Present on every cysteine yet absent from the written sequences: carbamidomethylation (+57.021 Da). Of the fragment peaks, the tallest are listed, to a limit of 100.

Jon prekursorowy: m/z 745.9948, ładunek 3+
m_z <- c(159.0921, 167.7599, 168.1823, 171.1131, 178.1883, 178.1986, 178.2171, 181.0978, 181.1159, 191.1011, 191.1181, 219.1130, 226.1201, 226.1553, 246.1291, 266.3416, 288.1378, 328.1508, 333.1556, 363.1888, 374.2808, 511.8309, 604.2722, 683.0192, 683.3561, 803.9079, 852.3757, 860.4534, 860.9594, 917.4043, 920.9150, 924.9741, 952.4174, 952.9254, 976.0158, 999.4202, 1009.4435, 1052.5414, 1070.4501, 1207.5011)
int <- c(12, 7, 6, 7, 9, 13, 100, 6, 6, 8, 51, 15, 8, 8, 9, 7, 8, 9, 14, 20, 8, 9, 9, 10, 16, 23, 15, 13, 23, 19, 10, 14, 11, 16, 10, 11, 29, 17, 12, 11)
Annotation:
  191.1181 a2
  219.1130 b2
  333.1556 b3
  363.1888 y3
  852.3757 y14²⁺
  952.4174 y16²⁺
  952.9254 y16²⁺ isotope
  999.4202 y8
  1009.4435 y17²⁺
  1070.4501 y9
  1207.5011 y10
What it could be:
* AFNAETFTFHADM(+15.99)CTLSEK - 90%
Formula: C97H142N24O33S2 | Calculated monoisotopic mass: 2234.9613 Da

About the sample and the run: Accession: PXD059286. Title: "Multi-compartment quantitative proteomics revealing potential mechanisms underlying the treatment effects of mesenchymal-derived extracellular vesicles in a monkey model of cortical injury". The sample under study is from Macaca mulatta. Peptides were produced with trypsin as the protease. Fragment spectra were generated by HCD and measured on Orbitrap Fusion Lumos.